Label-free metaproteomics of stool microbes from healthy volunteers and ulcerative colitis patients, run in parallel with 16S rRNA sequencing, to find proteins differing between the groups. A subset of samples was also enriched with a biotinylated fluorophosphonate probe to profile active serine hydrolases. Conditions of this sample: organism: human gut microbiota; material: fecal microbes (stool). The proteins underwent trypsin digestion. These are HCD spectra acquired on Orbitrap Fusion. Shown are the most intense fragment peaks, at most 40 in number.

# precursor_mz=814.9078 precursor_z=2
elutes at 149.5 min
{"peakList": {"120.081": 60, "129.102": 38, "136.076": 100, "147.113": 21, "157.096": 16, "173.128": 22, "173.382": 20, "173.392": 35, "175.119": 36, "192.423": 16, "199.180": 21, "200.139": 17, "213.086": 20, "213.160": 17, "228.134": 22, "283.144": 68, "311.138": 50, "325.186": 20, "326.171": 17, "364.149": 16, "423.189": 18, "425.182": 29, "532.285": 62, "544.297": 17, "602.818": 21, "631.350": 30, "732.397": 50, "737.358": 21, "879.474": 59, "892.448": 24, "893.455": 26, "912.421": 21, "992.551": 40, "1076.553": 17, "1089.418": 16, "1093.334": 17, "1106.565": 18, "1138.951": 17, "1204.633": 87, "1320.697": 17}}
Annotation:
175.12  y1
532.29  y6
631.35  y7
732.40  y8
879.47  y9
992.55  y10
1204.63  y12
602.82  y12 2+
311.14  b2
425.18  b3
283.14  a2
129.10  int. VG-CO
157.10  int. VG
213.09  int. PD
326.17  int. PDL
120.08  imm F
136.08  imm Y
Proposed peptides:
* YFNPDLFTVGGGVSR	0.99
Mods: none | Formula: C75H109N19O22 | Precursor error: +1.0 ppm | Bond coverage: 8 of 14 | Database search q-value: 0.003 | Precursor neutral mass: 1627.801 Da | Stretches of unproven order: Y1-F2, P4-D5, G10-S14